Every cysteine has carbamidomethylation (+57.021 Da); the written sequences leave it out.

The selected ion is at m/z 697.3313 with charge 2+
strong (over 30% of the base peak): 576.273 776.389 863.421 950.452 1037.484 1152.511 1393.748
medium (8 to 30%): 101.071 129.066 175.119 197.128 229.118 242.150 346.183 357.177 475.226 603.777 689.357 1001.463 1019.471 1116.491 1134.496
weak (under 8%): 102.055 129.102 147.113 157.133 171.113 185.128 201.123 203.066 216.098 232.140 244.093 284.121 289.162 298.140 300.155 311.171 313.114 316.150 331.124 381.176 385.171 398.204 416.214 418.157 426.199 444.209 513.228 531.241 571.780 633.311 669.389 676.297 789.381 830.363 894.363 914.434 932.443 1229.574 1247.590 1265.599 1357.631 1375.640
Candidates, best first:
1. GALDSSSSLTEGNR, probability 0.99
PTMs: none
Chemical formula: C54H92N18O25
Matched intensity: 78%
Backbone bonds with an ion: 12 of 13
Neutral mass: 1392.648 Da
Fragment ions: 175.119 (y1), 289.162 (y2), 346.183 (y3), 475.226 (y4), 576.273 (y5), 689.357 (y6), 776.389 (y7), 863.421 (y8), 950.452 (y9), 1037.484 (y10), 1152.511 (y11), 1265.599 (y12), 129.066 (b2), 242.150 (b3), 357.177 (b4), 444.209 (b5), 531.241 (b6), 932.443 (y9-18), 1019.471 (y10-18), 1134.496 (y11-18), 1247.590 (y12-18), 426.199 (b5-18), 513.228 (b6-18), 101.071 (a2), 416.214 (a5), 157.133 (internal-AL-28), 185.128 (internal-AL), 201.123 (internal-SL), 203.066 (internal-DS), 229.118 (internal-LD), 298.140 (internal-LDS-18), 300.155 (internal-ALD), 316.150 (internal-LDS), 102.055 (immonium E)

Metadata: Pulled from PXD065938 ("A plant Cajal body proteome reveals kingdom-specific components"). Sample organism: Nicotiana benthamiana. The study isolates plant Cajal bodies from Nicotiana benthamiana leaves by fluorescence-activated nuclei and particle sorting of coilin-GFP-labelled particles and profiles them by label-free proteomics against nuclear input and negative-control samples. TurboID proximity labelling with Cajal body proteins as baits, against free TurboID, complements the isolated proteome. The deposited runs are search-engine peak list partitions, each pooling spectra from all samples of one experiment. The sample: material: leaf nuclear fractions and isolated Cajal bodies; extract: fluorescence-activated sorted nuclei and particles, crosslink reversed; method: label-free, Orbitrap Exploris 480, top20 HCD; pooled peak list. Protease for the digest: trypsin. Where isotope peaks gave a fragment's charge, it was converted to its singly charged m/z.